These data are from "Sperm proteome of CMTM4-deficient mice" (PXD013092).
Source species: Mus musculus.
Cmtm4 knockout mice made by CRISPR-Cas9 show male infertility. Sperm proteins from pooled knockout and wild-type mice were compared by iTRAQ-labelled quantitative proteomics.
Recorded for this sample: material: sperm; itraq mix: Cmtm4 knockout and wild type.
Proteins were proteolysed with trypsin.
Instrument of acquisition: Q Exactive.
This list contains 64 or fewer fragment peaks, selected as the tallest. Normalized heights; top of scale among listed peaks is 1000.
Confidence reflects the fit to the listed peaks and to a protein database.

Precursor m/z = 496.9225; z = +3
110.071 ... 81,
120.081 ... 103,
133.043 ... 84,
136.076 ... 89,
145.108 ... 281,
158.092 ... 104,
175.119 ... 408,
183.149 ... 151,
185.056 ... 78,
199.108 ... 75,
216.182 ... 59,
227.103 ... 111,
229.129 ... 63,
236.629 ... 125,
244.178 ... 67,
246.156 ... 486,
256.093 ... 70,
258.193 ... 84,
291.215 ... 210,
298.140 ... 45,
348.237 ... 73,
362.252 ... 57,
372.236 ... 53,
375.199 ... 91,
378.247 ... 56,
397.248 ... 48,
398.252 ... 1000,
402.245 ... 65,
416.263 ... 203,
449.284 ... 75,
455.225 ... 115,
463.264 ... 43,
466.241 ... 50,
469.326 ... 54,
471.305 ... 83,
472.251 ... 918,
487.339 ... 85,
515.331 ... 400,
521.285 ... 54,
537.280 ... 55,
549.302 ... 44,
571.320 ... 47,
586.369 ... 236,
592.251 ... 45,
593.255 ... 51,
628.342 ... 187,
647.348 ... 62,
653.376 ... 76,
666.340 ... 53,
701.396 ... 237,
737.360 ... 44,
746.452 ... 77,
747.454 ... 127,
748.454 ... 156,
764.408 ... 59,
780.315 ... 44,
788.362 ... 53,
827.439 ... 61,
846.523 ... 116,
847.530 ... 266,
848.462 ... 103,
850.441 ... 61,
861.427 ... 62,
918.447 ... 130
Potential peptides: {"[+144.1021]-LGTVADC[+57.0215]GVPEAR": "confident, 99%"}
Formula: C59[13C]3H105N18[15N]O21S
Calculated mass: 1487.7524 Da
Backbone bonds with an ion: 11 of 12
Protein match: Succinate-semialdehyde dehydrogenase, mitochondrial (Aldh5a1, Q8BWF0)
Residues: 75-87
Species: Mus musculus
Observed mass: 1487.746 Da
Residues the ladder does not order: G2-T3
Matched peaks:
m/z 175.119: y1 +R
m/z 246.156: y2 +A
m/z 375.199: y3 +E
m/z 472.251: y4 +P
m/z 236.629: y4^2+
m/z 571.320: y5 +V
m/z 628.342: y6 +G
m/z 258.193: b1 +[+144.1021]-L
m/z 416.263: b3 +GT
m/z 515.331: b4 +V
m/z 586.369: b5 +A
m/z 701.396: b6 +D
m/z 861.427: b7 +C[+57.0215]
m/z 918.447: b8 +G
m/z 158.092: y1-17
m/z 229.129: y2-17
m/z 455.225: y4-17
m/z 398.252: b3-18
m/z 487.339: a4
m/z 199.108: PE-28 internal
m/z 227.103: PE internal
m/z 298.140: PEA internal
m/z 133.043: Imm-C(cam)
m/z 145.108: cleaved tag